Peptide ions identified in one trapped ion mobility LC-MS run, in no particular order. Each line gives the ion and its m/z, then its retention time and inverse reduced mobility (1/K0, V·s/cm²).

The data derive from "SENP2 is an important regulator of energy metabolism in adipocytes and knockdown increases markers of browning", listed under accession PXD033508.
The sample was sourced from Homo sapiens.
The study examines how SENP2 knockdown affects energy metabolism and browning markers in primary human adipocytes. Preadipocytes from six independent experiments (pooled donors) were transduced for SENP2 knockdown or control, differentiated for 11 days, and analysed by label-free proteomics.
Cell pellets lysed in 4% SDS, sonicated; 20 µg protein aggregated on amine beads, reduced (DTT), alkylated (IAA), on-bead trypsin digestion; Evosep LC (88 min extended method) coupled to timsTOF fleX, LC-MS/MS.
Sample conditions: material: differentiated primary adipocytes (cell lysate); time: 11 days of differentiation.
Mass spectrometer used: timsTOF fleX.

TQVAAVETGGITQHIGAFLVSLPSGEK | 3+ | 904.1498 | 70.1 min | 1.104
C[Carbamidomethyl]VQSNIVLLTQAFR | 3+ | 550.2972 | 64.6 min | 0.817
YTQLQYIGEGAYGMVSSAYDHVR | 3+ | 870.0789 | 67.8 min | 1.060
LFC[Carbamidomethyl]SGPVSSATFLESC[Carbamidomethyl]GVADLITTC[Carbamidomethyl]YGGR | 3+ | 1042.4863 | 78.9 min | 1.154
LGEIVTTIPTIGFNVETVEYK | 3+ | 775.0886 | 70.8 min | 0.941
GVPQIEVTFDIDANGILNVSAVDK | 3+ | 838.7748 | 82.0 min | 0.921
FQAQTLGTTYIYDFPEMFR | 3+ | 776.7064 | 78.9 min | 0.957
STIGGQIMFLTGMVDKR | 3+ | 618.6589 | 67.1 min | 0.865
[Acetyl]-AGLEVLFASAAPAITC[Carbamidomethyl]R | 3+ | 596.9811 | 80.9 min | 0.866
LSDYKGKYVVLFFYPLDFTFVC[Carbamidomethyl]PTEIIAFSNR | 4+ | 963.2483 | 80.2 min | 0.981
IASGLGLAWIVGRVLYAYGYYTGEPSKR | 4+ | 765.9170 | 80.4 min | 1.020
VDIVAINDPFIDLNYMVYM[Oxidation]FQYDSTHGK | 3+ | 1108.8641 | 80.5 min | 1.153
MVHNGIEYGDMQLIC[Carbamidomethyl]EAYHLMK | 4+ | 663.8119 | 69.7 min | 0.910
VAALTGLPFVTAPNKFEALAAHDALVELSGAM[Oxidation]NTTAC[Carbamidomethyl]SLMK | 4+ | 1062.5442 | 79.2 min | 1.249
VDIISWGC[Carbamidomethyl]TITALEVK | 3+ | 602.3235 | 76.5 min | 0.851
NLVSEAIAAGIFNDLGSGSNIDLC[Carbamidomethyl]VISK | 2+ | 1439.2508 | 80.0 min | 1.450
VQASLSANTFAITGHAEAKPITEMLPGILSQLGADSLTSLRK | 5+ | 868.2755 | 79.1 min | 1.111
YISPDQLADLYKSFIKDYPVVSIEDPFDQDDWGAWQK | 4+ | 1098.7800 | 80.0 min | 0.963
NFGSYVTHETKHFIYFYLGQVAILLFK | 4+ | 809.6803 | 80.5 min | 0.994
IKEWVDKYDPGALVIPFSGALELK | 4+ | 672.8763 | 70.2 min | 0.833
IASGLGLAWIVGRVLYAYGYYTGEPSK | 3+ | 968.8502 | 80.8 min | 1.043
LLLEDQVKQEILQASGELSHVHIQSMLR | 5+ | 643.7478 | 78.9 min | 0.909
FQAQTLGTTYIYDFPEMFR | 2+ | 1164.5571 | 78.9 min | 1.233
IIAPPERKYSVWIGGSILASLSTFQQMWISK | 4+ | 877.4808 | 80.3 min | 1.111